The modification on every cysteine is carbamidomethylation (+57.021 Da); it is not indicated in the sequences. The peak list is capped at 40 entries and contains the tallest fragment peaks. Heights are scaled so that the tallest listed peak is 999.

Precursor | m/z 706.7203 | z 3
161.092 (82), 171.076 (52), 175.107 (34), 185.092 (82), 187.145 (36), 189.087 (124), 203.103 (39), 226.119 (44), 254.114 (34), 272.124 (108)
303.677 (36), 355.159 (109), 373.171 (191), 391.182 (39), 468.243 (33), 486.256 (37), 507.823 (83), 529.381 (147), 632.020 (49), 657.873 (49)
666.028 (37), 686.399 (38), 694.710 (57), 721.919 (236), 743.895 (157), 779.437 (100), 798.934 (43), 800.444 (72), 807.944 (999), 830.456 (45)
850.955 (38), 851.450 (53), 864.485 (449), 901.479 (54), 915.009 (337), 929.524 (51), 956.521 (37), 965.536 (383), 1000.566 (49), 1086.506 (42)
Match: STTTIGDAEIDRTLDILRK (0.99)
Modified residues: none
Elemental formula: C89H156N26O33
Monoisotopic mass: 2117.1328 Da
Intensity explained: 78%
Protein match: Trigger factor (tig, A0A107GEL7)
Residues: 128-146
Observed mass: 2117.139 Da
Order taken from the database: S1-T2, E9-D11, R12-D15, I16-K19
Annotation:
m/z 807.944: y14²⁺
m/z 864.485: y15²⁺
m/z 965.536: y17²⁺
m/z 915.009: y16²⁺
m/z 721.919: y12²⁺
m/z 373.171: b4-H2O
m/z 529.381: y4
m/z 189.087: b2
m/z 272.124: b3-H2O
m/z 779.437: y13²⁺
m/z 507.823: y8²⁺
m/z 161.092: a2
m/z 185.092: int. TT-H2O
m/z 171.076: b2-H2O
m/z 798.934: y14-H2O²⁺
m/z 203.103: int. TT
m/z 391.182: b4
m/z 686.399: y11²⁺
m/z 486.256: b5-H2O
m/z 956.521: y17-H2O²⁺
m/z 175.107: int. TT-CO

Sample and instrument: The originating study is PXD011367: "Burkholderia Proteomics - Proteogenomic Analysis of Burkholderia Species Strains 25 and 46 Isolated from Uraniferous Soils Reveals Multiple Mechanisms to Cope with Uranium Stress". Species of origin: Burkholderia sp. H5.7(2011). Proteins were digested with trypsin. Which instrument? Q Exactive.